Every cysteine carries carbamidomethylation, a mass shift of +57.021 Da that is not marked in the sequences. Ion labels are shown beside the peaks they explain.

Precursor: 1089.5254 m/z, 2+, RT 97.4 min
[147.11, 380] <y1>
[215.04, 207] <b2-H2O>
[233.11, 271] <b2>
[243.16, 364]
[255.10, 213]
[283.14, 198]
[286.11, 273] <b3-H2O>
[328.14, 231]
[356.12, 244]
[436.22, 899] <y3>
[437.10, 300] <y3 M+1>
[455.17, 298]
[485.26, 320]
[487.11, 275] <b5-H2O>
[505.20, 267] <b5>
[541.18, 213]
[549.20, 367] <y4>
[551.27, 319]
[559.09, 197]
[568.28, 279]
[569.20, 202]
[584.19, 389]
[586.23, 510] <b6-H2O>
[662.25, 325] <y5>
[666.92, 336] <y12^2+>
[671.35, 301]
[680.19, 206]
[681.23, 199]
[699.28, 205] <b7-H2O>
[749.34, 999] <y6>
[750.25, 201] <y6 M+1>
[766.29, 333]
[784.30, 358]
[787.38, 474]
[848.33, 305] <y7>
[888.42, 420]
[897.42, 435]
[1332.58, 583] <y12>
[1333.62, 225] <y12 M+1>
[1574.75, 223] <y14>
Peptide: MTANSVLEPGNSEVSLICEK
Confidence: very high, 99%
Alternative assignments: none found
Modifications: only the fixed ones | Intensity explained: 54% | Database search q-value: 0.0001 | Protein match: RNA-binding protein Ro60 (RO60, O08848) | Residues whose order the peaks leave open: M1-T2, A3-S5, L7-E8, P9-E13, C18-E19

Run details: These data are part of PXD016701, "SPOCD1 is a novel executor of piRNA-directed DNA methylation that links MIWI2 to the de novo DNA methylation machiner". The sample was obtained from Mus musculus. Sample conditions: material: foetal testis; time: embryonic day 16.5; genotype: Spocd1 HA-tagged (Spocd1HA/+); treatment: benzonase; extract: anti-HA immunoprecipitation. The digest was prepared with trypsin. Fragment spectra were generated by HCD and measured on Orbitrap Fusion Lumos. The fragment scans are low resolution (about ±0.5 m/z).